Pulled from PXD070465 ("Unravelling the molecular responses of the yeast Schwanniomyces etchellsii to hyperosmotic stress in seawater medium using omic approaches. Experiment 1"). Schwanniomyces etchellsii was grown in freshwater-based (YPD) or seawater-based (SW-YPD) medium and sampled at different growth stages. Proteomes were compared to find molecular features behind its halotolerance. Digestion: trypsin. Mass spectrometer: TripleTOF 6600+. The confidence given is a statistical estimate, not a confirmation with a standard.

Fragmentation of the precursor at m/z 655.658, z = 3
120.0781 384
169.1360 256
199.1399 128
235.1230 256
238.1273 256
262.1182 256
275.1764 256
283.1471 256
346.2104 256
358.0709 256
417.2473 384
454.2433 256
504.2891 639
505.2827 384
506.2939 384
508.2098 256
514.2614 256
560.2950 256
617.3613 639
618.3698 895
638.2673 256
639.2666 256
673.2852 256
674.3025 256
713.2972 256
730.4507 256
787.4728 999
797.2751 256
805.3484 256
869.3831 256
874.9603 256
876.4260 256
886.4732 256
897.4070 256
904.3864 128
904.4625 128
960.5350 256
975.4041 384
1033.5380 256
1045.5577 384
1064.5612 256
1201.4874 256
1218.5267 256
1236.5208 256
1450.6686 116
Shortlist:
#1 NFTYFMVGSMGLLSAAGAK [probable, 90%]
Mods: none
Formula: C89H137N21O25S2
Theoretical neutral mass: 1963.9536 Da
Share of listed intensity explained: 28%
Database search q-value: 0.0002
Annotated peaks: {"275.1764": "y3", "346.2104": "y4", "417.2473": "y5", "617.3613": "y7", "730.4507": "y8", "787.4728": "y9", "262.1182": "b2", "673.2852": "b5", "508.2098": "b4-H2O", "120.0781": "F immonium"}